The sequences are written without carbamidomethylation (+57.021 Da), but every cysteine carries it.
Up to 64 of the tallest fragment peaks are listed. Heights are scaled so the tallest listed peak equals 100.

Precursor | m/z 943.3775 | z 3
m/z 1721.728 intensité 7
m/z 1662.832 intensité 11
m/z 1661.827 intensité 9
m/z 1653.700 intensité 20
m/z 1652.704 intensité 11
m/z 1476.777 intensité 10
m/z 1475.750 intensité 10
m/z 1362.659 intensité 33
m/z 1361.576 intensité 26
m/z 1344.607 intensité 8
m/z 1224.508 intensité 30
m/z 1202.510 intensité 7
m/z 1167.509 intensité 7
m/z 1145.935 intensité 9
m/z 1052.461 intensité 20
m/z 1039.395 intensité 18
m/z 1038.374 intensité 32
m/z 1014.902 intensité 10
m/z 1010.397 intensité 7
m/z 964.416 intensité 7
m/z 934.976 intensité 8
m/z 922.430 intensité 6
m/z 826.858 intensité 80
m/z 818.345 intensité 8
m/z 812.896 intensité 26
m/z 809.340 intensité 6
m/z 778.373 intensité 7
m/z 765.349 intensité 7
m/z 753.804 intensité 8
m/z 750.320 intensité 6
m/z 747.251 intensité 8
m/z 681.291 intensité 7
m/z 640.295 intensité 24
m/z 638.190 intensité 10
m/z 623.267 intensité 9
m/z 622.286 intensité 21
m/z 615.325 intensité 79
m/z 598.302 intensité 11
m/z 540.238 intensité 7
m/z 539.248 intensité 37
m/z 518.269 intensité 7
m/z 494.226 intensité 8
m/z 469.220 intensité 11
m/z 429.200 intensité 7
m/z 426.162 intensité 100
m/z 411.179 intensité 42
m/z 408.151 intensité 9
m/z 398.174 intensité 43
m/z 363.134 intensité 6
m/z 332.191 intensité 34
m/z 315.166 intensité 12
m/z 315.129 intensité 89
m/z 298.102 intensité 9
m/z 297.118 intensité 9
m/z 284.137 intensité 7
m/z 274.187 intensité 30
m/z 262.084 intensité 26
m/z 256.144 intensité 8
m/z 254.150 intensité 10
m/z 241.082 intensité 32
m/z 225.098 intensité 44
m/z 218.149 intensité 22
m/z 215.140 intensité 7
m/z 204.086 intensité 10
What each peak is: y_2 +AK = 218.149 | y_3 +N = 332.191 | y_4 +W = 518.269 | y_5 +P = 615.325 | y_6 +Y = 778.373 | y_8 +NC = 1052.461 | y_9 +D = 1167.509 | y_10 +G = 1224.508 | y_11 +H = 1361.576 | y_11++ = 681.291 | y_14 +PGH = 1652.704 | y_14++ = 826.858 | y_17++ +TCD = 1014.902 | b_2 +[Gln->pyro-Glu]-QE = 241.082 | b_3 +G = 298.102 | b_4 +Q = 426.162 | b_5 +L = 539.248 | b_6 +T = 640.295 | y_3-NH3 = 315.166 | y_5-NH3 = 598.302 | y_14-NH3++ = 818.345 | b_4-H2O = 408.151 | b_6-H2O = 622.286 | b_6-NH3 = 623.267 | internal LT = 215.140 | internal PW-CO = 256.144 | internal TC = 262.084 | internal PW = 284.137 | internal EGQ-H2O = 297.118 | internal EGQ = 315.129 | internal TCT = 363.134 | internal PGHH = 429.200 | internal PWNA = 469.220 | y_14 iso1 = 1653.700
Shortlist:
1. [Gln->pyro-Glu]-QEGQLTCTCDPGHHGDNCYPWNAK (confidence 99%)
Modifications: cyclisation to pyroglutamate on the N-terminus
Formula: C117H166N36O41S3
Theoretical neutral mass: 2827.1173 Da
Mass error: -2.4 ppm
Observed mass: 2827.111 Da
Order not fixed by the main ion series: Q1-E2, T8-D10, P11-H13, N17-C18, A23-K24

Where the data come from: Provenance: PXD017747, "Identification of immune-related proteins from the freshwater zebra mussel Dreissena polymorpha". Sample from Dreissena polymorpha. Enzymatic digestion was performed using trypsin. Recorded on Q Exactive HF.